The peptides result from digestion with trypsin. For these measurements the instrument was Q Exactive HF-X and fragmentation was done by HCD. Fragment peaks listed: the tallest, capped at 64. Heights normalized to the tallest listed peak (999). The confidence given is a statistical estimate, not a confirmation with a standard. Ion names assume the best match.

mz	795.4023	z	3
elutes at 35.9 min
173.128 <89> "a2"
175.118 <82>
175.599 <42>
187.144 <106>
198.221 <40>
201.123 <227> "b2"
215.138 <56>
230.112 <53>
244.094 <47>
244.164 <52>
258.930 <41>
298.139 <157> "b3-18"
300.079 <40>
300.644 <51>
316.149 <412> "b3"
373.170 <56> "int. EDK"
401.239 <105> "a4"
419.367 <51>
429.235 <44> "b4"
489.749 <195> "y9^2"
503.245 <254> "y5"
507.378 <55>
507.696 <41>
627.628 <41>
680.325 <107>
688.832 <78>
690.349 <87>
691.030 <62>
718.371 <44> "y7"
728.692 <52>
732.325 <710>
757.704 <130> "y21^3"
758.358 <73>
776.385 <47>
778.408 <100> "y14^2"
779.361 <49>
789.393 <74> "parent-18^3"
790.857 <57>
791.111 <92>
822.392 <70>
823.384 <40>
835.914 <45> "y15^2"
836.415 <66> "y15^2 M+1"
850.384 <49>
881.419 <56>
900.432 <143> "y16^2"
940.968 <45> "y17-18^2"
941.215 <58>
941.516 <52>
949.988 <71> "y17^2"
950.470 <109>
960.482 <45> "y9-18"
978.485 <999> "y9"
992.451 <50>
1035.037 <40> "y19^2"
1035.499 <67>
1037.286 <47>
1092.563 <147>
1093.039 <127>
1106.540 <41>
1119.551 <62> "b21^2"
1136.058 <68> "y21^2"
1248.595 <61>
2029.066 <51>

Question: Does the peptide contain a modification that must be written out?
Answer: No modifications to list.

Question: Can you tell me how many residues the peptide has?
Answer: The peptide is 22 residues long.

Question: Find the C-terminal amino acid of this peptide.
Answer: Lysine (K).

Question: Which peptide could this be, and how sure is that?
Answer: LSDIGVEDKSSFKPYSKPGSDK
Confidence: very high, 99%